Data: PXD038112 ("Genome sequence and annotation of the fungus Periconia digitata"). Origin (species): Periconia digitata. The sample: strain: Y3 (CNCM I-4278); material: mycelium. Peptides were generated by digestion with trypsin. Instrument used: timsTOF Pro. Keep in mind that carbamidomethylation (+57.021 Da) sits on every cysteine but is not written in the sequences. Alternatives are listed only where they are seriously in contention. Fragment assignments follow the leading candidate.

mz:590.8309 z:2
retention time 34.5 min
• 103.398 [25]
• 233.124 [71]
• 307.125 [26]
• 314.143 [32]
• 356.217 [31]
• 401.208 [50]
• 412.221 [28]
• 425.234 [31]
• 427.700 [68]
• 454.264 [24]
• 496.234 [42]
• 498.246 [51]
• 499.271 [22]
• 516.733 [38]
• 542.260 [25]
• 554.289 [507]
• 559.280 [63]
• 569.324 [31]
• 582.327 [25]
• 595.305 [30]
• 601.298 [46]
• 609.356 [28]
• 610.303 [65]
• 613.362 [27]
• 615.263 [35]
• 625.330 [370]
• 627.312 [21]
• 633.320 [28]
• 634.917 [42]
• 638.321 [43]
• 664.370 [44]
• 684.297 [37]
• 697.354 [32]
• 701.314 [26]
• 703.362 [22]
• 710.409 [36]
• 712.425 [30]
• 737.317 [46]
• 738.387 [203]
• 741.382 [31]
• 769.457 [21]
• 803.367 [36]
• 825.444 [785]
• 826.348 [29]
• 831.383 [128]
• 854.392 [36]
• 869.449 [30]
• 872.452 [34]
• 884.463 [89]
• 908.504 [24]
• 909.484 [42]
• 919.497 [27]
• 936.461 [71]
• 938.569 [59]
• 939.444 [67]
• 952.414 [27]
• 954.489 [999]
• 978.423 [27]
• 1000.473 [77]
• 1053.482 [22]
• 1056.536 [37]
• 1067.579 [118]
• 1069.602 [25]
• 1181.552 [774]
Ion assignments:
356.217 → b3
425.234 → b4-H2O
554.289 → y4
582.327 → prec-NH3++
609.356 → b6-H2O
625.330 → y5
825.444 → y7
954.489 → y8
1067.579 → y9
Ranked matches:
1) LLESIAPYFK (very high, 99%)
Modified residues: none | Formula: C58H89N11O15 | Calculated monoisotopic mass: 1179.6540 Da | Cleavages seen: 5 of 9 | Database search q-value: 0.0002 | Observed mass: 1179.647 Da | Order not shown by the fragments: S4-I5, P7-K10